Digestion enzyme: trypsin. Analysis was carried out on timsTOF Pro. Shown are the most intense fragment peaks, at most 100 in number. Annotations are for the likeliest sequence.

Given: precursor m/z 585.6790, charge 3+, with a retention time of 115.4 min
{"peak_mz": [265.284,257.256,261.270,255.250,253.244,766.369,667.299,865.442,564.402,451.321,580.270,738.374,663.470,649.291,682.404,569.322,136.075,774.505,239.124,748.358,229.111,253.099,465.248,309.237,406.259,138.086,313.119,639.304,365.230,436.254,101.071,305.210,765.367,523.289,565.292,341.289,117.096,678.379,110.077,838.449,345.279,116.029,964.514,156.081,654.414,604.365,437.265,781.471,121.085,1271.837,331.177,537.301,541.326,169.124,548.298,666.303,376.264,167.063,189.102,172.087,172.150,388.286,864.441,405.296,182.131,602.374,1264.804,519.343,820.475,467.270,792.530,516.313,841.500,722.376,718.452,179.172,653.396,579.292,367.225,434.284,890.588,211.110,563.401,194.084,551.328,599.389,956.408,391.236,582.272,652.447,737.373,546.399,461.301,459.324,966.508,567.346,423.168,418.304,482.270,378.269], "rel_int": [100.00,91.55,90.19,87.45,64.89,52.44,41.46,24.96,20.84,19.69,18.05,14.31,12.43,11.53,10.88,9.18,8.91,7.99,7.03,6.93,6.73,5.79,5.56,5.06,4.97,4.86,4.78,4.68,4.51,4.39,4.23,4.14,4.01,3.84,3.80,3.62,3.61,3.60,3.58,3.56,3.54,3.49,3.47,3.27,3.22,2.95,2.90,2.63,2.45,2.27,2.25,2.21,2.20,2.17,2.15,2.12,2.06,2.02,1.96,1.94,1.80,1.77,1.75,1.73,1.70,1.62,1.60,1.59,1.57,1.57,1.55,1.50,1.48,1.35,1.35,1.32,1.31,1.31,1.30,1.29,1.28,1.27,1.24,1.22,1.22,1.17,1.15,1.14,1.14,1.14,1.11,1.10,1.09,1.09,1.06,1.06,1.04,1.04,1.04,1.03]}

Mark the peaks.
451.32: y1
564.40: y2
663.47: y3
890.59: y5
465.25: b1
580.27: b2
667.30: b3
766.37: b4
865.44: b5
964.51: b6
774.51: y4-NH3
649.29: b3-H2O
748.36: b4-H2O
639.30: a3
738.37: a4
101.07: imm(Q)

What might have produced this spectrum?
[+304.2071]-C[+57.0215]DSVVVQVLK[+304.2071] - 99%